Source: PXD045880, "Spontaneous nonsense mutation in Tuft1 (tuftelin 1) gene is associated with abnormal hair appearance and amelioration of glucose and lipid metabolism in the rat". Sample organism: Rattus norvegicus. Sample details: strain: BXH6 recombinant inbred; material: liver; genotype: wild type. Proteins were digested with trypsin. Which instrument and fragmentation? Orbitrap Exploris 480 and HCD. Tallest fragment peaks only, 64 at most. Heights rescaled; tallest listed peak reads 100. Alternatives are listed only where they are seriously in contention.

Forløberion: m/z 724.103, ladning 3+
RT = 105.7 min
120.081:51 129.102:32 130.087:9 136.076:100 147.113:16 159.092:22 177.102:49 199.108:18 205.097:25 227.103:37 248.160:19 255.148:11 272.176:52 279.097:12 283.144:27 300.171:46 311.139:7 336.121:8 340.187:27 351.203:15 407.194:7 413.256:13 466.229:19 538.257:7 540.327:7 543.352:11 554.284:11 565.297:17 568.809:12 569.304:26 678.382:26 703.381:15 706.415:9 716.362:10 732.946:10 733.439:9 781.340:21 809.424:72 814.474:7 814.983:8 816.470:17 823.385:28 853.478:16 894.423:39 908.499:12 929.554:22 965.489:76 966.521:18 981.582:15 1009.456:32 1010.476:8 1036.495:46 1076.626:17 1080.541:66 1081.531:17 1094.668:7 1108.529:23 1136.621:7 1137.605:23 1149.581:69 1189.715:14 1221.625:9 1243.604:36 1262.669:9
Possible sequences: {"RALAQYLLFLKFYPVVTK": "high, 99%"}
Modifications: none | Chemical formula: C108H168N24O23 | Monoisotopic mass: 2169.2714 Da | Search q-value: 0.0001 | Observed mass: 2169.287 Da
Annotation: 120.081 -> F immonium | 129.102 -> y1-H2O | 130.087 -> y1-NH3 | 136.076 -> Y immonium | 147.113 -> y1 | 248.160 -> y2 | 272.176 -> y5(2+) | 540.327 -> b5 | 543.352 -> y5 | 703.381 -> b6 | 706.415 -> y6 | 732.946 -> b12(2+) | 814.474 -> b13(2+) | 814.983 -> b13(2+) M+1 | 816.470 -> b7 | 853.478 -> y7 | 929.554 -> b8 | 981.582 -> y8 | 1076.626 -> b9 | 1094.668 -> y9 | 1189.715 -> b10
Probable co-eluting peptide: WLLAAAGVEFDEK (2+, m/z 724.88): 300.171 -> b2 | 413.256 -> b3 | 823.385 -> y7 | 894.423 -> y8 | 1036.495 -> y10 | 1149.581 -> y11 | 1262.669 -> y12